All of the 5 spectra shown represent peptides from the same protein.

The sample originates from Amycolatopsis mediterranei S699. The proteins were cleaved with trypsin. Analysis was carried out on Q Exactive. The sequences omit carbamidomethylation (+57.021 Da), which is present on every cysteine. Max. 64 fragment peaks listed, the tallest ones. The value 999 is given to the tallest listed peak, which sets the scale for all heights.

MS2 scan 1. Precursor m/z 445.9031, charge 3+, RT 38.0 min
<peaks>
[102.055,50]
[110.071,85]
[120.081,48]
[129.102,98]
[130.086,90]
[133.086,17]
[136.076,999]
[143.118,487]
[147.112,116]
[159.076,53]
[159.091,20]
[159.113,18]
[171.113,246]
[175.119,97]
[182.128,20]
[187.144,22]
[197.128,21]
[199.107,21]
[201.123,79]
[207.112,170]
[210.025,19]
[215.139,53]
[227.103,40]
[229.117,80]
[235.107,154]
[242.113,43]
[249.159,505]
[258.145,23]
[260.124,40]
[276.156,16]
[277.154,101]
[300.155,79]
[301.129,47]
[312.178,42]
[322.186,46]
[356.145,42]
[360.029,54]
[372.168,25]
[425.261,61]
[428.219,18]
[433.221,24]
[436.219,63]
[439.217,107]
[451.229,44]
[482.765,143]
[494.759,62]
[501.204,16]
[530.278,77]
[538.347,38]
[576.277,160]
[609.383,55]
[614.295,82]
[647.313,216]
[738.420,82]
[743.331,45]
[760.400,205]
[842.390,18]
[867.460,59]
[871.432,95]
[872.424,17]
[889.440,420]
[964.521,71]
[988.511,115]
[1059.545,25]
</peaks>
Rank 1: LYAVELAHYEK, 99%
Fragment ions:
102.055	immonium E
110.071	immonium H
129.102	y_1-H2O
130.086	y_1-NH3
136.076	immonium Y
143.118	internal-AV-CO
147.112	y_1
171.113	internal-AV
201.123	internal-VE-CO
207.112	internal-YA-CO
229.117	internal-VE
235.107	internal-YA
249.159	a_2
258.145	y_2-H2O
276.156	y_2
277.154	b_2
300.155	internal-AVE
301.129	internal-HY
322.186	internal-LAH
372.168	internal-AHY
436.219	y_7-H2O^2+
439.217	y_3
451.229	internal-ELAH
494.759	y_8^2+
530.278	y_9^2+
576.277	y_4
647.313	y_5
760.400	y_6
871.432	y_7-H2O
872.424	y_7-NH3
889.440	y_7
988.511	y_8
1059.545	y_9
Another precursor seems to contribute: TGTLPEEALLHR (3+, m/z 446.24): b_2 159.076, y_1 175.119, b_3 260.124, y_2 312.178, y_3 425.261, y_4 538.347, y_5 609.383, y_6 738.420, y_8 964.521

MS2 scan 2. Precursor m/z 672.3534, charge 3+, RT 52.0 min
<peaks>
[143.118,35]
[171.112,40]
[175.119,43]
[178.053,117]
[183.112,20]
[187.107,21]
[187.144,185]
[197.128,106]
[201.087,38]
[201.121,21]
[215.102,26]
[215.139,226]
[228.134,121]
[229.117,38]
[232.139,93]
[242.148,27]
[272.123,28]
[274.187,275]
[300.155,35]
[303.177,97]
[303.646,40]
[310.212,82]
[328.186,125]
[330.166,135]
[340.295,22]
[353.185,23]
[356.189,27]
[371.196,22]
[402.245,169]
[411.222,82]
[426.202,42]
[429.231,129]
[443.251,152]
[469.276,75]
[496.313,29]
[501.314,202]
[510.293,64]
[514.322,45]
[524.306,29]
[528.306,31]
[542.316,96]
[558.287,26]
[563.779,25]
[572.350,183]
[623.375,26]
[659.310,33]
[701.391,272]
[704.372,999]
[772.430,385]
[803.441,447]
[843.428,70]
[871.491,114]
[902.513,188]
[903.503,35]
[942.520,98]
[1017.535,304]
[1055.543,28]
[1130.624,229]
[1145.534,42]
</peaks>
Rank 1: GAVQLSESETAAVAEAVVAGR, 99%
Fragment ions:
175.119	y_1
228.134	b_3
232.139	y_2
242.148	internal-AAV
272.123	internal-AEA
300.155	internal-VAE
303.177	y_3
330.166	internal-LSE
356.189	b_4
402.245	y_4
469.276	b_5
501.314	y_5
572.350	y_6
701.391	y_7
772.430	y_8
871.491	y_9

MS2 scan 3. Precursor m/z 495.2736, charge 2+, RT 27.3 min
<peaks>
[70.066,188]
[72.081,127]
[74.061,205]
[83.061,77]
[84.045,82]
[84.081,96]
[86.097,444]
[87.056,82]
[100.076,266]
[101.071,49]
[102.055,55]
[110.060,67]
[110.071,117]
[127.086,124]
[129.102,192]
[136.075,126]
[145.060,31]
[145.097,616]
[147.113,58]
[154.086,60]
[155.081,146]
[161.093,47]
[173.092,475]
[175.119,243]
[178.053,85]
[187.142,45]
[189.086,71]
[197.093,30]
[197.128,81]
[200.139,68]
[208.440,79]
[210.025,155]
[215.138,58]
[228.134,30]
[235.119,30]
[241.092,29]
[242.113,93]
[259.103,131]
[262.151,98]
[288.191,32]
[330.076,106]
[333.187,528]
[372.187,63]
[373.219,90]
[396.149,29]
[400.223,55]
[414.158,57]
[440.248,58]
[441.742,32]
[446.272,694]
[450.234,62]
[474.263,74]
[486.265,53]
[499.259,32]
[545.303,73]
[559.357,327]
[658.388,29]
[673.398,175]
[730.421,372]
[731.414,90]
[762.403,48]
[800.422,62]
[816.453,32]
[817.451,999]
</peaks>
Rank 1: ATSGNLIASR, 99%
Fragment ions:
74.061	immonium T
86.097	immonium L/I
87.056	immonium N
145.060	internal-SG
145.097	a_2
155.081	b_2-H2O
161.093	internal-TS-CO
173.092	b_2
175.119	y_1
189.086	internal-TS
200.139	internal-NL-CO
228.134	internal-NL
241.092	internal-SGN-H2O
242.113	b_3-H2O
259.103	internal-SGN
262.151	y_2
333.187	y_3
372.187	internal-SGNL
400.223	y_8-H2O^2+
414.158	b_5-NH3
446.272	y_4
486.265	prec-H2O^2+
559.357	y_5
673.398	y_6
730.421	y_7
800.422	y_8-NH3
817.451	y_8

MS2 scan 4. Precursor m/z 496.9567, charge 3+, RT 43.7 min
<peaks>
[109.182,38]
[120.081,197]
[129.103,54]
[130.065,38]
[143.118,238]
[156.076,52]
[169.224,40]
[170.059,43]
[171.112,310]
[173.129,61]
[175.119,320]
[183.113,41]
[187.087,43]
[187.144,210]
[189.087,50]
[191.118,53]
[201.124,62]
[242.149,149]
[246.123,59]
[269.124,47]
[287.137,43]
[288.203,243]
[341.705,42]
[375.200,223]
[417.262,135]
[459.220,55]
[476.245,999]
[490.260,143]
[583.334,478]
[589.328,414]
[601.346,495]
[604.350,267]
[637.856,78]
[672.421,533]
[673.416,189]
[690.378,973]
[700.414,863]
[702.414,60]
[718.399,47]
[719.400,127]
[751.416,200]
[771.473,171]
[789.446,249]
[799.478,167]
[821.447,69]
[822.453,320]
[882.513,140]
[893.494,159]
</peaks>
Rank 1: RIFPSVVTITAER, 99%
Fragment ions:
120.081	immonium F
173.129	internal-VT-CO
175.119	y_1
183.113	internal-VT-H2O
201.124	internal-VT
287.137	y_2-NH3
341.705	b_6-H2O^2+
375.200	y_3
417.262	b_3
459.220	y_4-NH3
476.245	y_4
583.334	b_5-H2O
589.328	y_5
601.346	b_5
672.421	a_6
690.378	y_6
700.414	b_6
789.446	y_7
799.478	b_7
882.513	b_8-H2O

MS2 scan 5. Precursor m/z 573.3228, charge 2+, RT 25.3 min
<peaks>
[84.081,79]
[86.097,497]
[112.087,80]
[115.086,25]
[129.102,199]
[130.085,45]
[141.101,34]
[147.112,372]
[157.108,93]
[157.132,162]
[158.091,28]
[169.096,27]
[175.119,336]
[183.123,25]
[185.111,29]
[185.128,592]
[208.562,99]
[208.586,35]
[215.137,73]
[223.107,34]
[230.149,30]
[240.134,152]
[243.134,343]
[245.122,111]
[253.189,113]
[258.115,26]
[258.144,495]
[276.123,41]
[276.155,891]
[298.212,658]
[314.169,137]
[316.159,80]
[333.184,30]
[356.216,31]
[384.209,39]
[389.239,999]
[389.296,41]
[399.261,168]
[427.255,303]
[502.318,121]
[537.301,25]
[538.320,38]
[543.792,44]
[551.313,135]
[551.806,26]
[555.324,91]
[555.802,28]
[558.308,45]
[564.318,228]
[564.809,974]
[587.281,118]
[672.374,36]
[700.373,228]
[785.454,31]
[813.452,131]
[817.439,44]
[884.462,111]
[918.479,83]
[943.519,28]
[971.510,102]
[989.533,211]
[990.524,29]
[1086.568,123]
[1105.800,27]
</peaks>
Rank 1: RATSGNLIASR, 99%
Fragment ions:
86.097	immonium L/I
112.087	immonium R-NH3
157.108	y_1-H2O
158.091	y_1-NH3
175.119	y_1
245.122	y_2-NH3
298.212	internal-LIA
316.159	y_3-NH3
333.184	y_3
564.318	prec-H2O^2+
564.809	prec-NH3^2+
587.281	b_6
672.374	a_7
700.373	b_7
785.454	a_8
813.452	b_8
817.439	y_8
918.479	y_9
943.519	a_10
971.510	b_10
989.533	y_10

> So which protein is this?
Proteasome subunit beta (prcB, A0A9R0NZH1).

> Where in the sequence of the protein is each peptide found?
RATSGNLIASR (72-82), ATSGNLIASR (73-82), LYAVELAHYEK (111-121), RIFPSVVTITAER (242-254), GAVQLSESETAAVAEAVVAGR (255-275).

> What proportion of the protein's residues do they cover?
56 of 284 amino acid residues (20%).